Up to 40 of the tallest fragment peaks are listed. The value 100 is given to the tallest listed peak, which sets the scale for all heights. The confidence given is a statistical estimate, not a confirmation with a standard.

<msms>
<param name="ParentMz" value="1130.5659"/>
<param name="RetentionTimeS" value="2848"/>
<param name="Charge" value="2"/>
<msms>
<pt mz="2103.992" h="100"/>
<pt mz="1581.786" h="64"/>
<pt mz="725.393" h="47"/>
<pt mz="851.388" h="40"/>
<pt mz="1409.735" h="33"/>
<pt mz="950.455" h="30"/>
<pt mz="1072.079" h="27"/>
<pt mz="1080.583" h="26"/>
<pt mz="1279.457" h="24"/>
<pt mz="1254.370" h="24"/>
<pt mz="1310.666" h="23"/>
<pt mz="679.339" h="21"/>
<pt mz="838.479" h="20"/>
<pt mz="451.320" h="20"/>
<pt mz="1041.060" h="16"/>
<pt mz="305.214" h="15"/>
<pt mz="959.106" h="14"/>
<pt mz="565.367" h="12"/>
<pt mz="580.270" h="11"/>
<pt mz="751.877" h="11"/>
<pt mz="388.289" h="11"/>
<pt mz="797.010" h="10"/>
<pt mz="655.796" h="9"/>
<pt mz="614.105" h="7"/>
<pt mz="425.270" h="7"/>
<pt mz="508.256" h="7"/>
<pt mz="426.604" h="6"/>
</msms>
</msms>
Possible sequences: {"[TMTpro]-DC[Carbamidomethyl]VGDVTENQIC[Carbamidomethyl]NK[TMTpro]": 0.99}
Modifications: a TMTpro tag on the N-terminus, carbamidomethylation on C2, carbamidomethylation on C12 and a TMTpro tag on K14
Calculated mass: 2259.1121 Da
Precursor error: +2.3 ppm
Cleavages seen: 9 of 13
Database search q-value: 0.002
Species: Homo sapiens
Observed mass: 2259.117 Da
Order not fixed by the main ion series: D1-C2, G4-D5, T7-E8, N9-Q10
Peak assignments:
305.214 → whole tag
451.320 → y1
565.367 → y2
580.270 → b2
679.339 → b3
725.393 → y3
838.479 → y4
851.388 → b5
950.455 → b6
1080.583 → y6
1310.666 → y8
1409.735 → y9
1581.786 → y11

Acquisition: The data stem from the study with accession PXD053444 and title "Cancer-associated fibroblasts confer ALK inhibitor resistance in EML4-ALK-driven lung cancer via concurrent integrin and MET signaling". Origin (species): Homo sapiens. Digest: trypsin. Mass spectrometer used: Q Exactive.